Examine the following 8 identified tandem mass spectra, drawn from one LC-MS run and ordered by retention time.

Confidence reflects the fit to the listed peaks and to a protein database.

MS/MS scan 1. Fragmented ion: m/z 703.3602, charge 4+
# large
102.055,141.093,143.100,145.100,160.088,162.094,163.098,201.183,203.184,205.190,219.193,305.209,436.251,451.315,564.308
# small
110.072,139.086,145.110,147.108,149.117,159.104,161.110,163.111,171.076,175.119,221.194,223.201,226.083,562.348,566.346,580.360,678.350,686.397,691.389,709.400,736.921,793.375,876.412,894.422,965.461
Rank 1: [iTRAQ8plex]-MQNDTAENETTEK[iTRAQ8plex]EEK[iTRAQ8plex] at M+1
How sure: fairly confident, 90%
Also possible: [iTRAQ8plex]-MQNDTAEN[Deamidated]ETTEK[iTRAQ8plex]EEK[iTRAQ8plex] (doubtful, 5%)
The extra dalton could be deamidation or an isotope peak.
Modifications: an iTRAQ 8-plex tag on the N-terminus, an iTRAQ 8-plex tag on K13 and an iTRAQ 8-plex tag on K16
Interpreted peaks, assuming the first: 102.055 immonium E; 305.209 cleaved tag; 436.251 b1; 451.315 y1; 562.348 y2-18; 564.308 b2; 580.360 y2; 678.350 b3; 686.397 y6^2; 691.389 y3-18; 709.400 y3; 736.921 y7^2; 793.375 b4; 876.412 b5-18; 894.422 b5; 965.461 b6

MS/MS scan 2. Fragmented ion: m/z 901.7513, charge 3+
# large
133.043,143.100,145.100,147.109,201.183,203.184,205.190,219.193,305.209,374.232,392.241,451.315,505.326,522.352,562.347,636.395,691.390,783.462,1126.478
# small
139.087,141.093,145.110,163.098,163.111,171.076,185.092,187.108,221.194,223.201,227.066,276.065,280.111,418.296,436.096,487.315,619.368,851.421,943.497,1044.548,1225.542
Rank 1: [iTRAQ8plex]-SLGEC[Carbamidomethyl]C[Carbamidomethyl]DVEDSTTC[Carbamidomethyl]FNAK[iTRAQ8plex] at M+2
How sure: confident, 99%
Modifications: an iTRAQ 8-plex tag on the N-terminus, carbamidomethylation on C5, carbamidomethylation on C6, carbamidomethylation on C14 and an iTRAQ 8-plex tag on K18
Interpreted peaks: 133.043 immonium C(cam); 276.065 int. C[Carbamidomethyl]D; 305.209 cleaved tag; 392.241 b1; 436.096 int. C[Carbamidomethyl]C[Carbamidomethyl]D; 451.315 y1; 487.315 b2-18; 505.326 b2; 522.352 y2; 562.347 b3; 619.368 y3-17; 636.395 y3; 691.390 b4; 783.462 y4; 851.421 b5; 943.497 y5; 1044.548 y6; 1126.478 b7; 1225.542 b8

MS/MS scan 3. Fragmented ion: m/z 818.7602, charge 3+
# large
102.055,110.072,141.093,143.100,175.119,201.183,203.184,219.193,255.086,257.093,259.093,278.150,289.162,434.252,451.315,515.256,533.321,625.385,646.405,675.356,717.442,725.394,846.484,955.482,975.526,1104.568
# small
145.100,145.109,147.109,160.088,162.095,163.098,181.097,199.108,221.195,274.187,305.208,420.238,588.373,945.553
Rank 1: [iTRAQ8plex]-EVIAEEEPPTVTEPLPENR at M+1
How sure: confident, 99%
Modifications: an iTRAQ 8-plex tag on the N-terminus
Interpreted peaks: 102.055 immonium E; 175.119 y1; 181.097 int. PT-18; 199.108 int. PT; 259.093 int. EE; 289.162 y2; 434.252 b1; 515.256 y4; 533.321 b2; 646.405 b3; 675.356 y12^2; 717.442 b4; 725.394 y6; 846.484 b5; 955.482 y8; 975.526 b6; 1104.568 b7

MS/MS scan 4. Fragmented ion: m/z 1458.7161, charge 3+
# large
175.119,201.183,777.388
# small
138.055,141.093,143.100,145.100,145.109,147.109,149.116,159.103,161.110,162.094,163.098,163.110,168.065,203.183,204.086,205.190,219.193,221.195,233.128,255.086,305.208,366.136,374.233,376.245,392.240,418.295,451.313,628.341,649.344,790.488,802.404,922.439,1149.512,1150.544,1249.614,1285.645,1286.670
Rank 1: [iTRAQ8plex]-SQETGDLDVGGLQETDK[iTRAQ8plex]IIEVEEEQEDPYLNDR at M+2
How sure: fairly confident, 85%
Modifications: an iTRAQ 8-plex tag on the N-terminus and an iTRAQ 8-plex tag on K17
Interpreted peaks: 175.119 y1; 392.240 b1; 649.344 b3; 777.388 y6; 922.439 b6; 1149.512 y9; 1150.544 b8; 1249.614 b9

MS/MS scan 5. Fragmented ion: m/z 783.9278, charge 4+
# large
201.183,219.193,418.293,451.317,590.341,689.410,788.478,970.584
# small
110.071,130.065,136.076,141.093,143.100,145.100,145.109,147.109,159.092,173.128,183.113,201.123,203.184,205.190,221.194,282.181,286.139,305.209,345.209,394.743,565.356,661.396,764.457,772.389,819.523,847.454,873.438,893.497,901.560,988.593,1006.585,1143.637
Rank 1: [iTRAQ8plex]-IGDVVLSIDGINAQGMTHLEAQNK[iTRAQ8plex] at M+1
How sure: fairly confident, 95%
Modifications: an iTRAQ 8-plex tag on the N-terminus and an iTRAQ 8-plex tag on K24
Interpreted peaks: 110.071 immonium H; 173.128 int. LS-28; 183.113 int. LS-18; 201.123 int. LS; 286.139 int. IDG; 305.209 cleaved tag; 418.293 b1; 451.317 y1; 565.356 y2; 590.341 b3; 689.410 b4; 764.457 y4; 772.389 y11-17^2; 788.478 b5; 873.438 y13^2; 893.497 y5; 901.560 b6; 970.584 b7-18; 988.593 b7; 1006.585 y6; 1143.637 y7

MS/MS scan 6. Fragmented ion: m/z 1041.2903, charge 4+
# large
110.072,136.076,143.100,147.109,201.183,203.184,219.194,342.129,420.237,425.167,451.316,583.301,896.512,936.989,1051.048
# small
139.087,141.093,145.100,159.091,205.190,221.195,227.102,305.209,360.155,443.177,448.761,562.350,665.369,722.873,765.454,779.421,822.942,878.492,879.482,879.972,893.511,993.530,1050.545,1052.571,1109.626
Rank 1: [iTRAQ8plex]-K[iTRAQ8plex]GEFSGDDSLLDLDPEDTVFYVGGVPSNFK[iTRAQ8plex] at M+2
How sure: fairly confident, 90%
Modifications: an iTRAQ 8-plex tag on the N-terminus, an iTRAQ 8-plex tag on K1 and an iTRAQ 8-plex tag on K30
Interpreted peaks: 136.076 immonium Y; 227.102 int. PE; 342.129 int. DPE; 443.177 int. PEDT; 448.761 y5^2; 451.316 y1; 665.369 b7^2; 722.873 b8^2; 822.942 b10^2; 878.492 y5-18; 879.482 b11^2; 896.512 y5; 936.989 b12^2; 993.530 b13^2; 1051.048 b14^2; 1109.626 y8

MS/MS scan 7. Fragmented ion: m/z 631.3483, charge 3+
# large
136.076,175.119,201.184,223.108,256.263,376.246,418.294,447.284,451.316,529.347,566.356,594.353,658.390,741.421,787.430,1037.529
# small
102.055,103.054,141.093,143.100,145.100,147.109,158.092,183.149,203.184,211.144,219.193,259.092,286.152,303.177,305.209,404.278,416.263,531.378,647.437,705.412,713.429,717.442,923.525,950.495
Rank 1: [iTRAQ8plex]-AAFFLSYEELLQR at M+1
How sure: confident, 99%
Modifications: an iTRAQ 8-plex tag on the N-terminus
Interpreted peaks: 102.055 immonium E; 136.076 immonium Y; 158.092 y1-17; 175.119 y1; 259.092 int. EE; 286.152 y2-17; 303.177 y2; 376.246 b1; 416.263 y3; 447.284 b2; 529.347 y4; 566.356 a3; 594.353 b3; 658.390 y5; 713.429 a4; 741.421 b4; 787.430 y6; 923.525 b6-18; 950.495 y7; 1037.529 y8

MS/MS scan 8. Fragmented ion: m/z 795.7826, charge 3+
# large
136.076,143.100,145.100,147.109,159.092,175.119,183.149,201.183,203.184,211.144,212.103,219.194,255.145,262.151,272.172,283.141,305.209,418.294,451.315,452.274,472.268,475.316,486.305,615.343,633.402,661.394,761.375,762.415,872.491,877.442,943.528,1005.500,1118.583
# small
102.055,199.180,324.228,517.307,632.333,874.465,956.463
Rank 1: [iTRAQ8plex]-IGWPNAPILIQDFETLPR at M+1
How sure: confident, 99%
Modifications: an iTRAQ 8-plex tag on the N-terminus
Interpreted peaks: 102.055 immonium E; 159.092 immonium W; 175.119 y1; 183.149 int. PI-28; 211.144 int. PI; 212.103 int. PN; 255.145 y2-17; 272.172 y2; 283.141 int. PNA; 324.228 int. PIL; 418.294 b1; 475.316 b2; 486.305 y4; 615.343 y5; 633.402 a3; 661.394 b3; 762.415 y6; 872.491 b5; 877.442 y7; 943.528 b6; 1005.500 y8; 1118.583 y9

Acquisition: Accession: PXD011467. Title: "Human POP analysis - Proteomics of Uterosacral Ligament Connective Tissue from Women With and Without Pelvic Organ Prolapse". The sample derives from Homo sapiens. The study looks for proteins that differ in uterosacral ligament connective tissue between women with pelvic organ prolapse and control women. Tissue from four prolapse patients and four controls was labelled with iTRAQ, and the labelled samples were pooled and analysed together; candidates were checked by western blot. Protease used: trypsin. Instrument: Q Exactive.